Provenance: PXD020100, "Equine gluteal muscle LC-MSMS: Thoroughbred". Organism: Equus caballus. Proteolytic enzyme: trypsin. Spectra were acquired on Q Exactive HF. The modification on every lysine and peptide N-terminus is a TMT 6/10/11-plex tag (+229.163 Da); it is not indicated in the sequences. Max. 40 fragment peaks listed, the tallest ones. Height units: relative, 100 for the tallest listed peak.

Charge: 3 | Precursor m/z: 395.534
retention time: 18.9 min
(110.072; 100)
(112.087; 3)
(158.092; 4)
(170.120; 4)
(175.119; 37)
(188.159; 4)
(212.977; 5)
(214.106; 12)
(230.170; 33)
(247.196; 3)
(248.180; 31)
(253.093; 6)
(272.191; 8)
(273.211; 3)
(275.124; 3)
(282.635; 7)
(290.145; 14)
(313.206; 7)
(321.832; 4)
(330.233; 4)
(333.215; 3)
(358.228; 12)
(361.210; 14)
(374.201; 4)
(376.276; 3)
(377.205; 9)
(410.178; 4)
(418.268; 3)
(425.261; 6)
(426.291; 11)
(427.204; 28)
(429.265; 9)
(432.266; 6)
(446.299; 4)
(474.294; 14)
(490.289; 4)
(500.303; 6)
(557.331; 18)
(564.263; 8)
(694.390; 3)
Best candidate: MLM[Oxidation]HHDR (80%); else M[Oxidation]LMHHDR (15%)
Ions assigned (first sequence): 110.07 imm(H) | 112.09 imm(R-NH3) | 158.09 y1-NH3+ | 175.12 y1+ | 214.11 y3++ | 230.17 whole tag | 253.09 int HD | 275.12 int HH | 282.64 y4++ | 290.15 y2+ | 333.22 a1+ | 361.21 b1+ | 374.20 parent-CH4SO+++ | 410.18 y3-NH3+ | 427.20 y3+ | 446.30 a2+ | 474.29 b2+ | 557.33 b3-CH4SO+ | 564.26 y4+ | 694.39 b4-CH4SO+